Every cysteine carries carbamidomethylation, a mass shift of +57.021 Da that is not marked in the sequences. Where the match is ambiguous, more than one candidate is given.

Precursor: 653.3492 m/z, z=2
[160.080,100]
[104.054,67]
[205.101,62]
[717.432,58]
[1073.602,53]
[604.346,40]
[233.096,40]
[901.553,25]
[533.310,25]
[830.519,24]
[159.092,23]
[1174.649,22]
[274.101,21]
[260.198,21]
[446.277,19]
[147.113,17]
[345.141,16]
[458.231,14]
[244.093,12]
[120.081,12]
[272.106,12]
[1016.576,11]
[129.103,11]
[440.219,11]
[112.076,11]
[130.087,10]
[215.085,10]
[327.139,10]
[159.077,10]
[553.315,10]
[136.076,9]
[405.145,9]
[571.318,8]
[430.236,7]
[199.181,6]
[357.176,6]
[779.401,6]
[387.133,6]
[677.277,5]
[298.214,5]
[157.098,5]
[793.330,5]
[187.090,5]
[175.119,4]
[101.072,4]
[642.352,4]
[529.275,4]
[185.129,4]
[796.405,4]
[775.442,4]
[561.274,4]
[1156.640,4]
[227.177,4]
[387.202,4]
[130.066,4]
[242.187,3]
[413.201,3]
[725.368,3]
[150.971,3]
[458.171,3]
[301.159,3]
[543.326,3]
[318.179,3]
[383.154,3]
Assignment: MTGDALLASWLK 0.99
Modified residues: none | Molecular formula: C59H96N14O17S | Mass error: +3.1 ppm | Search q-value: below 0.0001 | Precursor neutral mass: 1304.684 Da | Order not fixed by the main ion series: none
Annotated peaks: {"147.113": "y1", "260.198": "y2", "446.277": "y3", "533.310": "y4", "604.346": "y5", "717.432": "y6", "830.519": "y7", "901.553": "y8", "1016.576": "y9", "1073.602": "y10", "1174.649": "y11", "233.096": "b2", "405.145": "b4", "129.103": "y1-H2O", "130.087": "y1-NH3", "242.187": "y2-H2O", "1156.640": "y11-H2O", "215.085": "b2-H2O", "272.106": "b3-H2O", "387.133": "b4-H2O", "458.171": "b5-H2O", "205.101": "a2", "159.077": "internal-TG", "185.129": "internal-AL", "199.181": "internal-LL-CO", "227.177": "internal-LL", "244.093": "internal-GDA", "298.214": "internal-ALL", "345.141": "internal-TGDA", "357.176": "internal-GDAL", "387.202": "internal-SWL", "104.054": "M immonium", "159.092": "W immonium"}

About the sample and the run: The sample comes from Fusarium graminearum. Sample conditions: extract: stress granule-enriched fraction. Proteolysis: trypsin. The instrument used was Q Exactive.